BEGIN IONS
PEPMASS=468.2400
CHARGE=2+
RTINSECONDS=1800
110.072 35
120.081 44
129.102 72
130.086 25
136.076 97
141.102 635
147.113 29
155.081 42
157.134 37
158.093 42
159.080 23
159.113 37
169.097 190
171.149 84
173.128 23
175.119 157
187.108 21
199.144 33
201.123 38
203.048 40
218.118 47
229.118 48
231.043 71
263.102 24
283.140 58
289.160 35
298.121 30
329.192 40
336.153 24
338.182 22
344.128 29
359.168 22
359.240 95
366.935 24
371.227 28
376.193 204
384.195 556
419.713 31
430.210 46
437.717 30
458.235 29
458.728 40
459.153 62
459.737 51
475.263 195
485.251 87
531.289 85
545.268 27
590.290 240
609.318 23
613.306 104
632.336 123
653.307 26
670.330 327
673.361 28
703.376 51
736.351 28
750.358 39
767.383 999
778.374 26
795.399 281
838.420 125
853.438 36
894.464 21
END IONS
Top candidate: PAPGQFYR
Confidence in the match: confident, 99%
Modified residues: none | Elemental formula: C44H62N12O11 | Error: -0.7 ppm | Bonds covered: 7 of 7 | From protein: Proteasome subunit beta type-4 (PSMB4, P28070) | Protein positions: 16-23 | Organism: Homo sapiens
Peak assignments:
767.383: y6
141.102: a2
384.195: y6++
670.330: y5
169.097: b2
175.119: y1
838.420: y7
613.306: y4
136.076: Imm-Y
485.251: y3
283.140: internal PGQ
430.210: internal PGQF
120.081: Imm-F
158.093: y1-NH3
155.081: internal PG
750.358: y6-NH3
419.713: y7++
653.307: y5-NH3
338.182: y2

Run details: In terms of species, the sample is from Homo sapiens. Peptide fragmentation: HCD.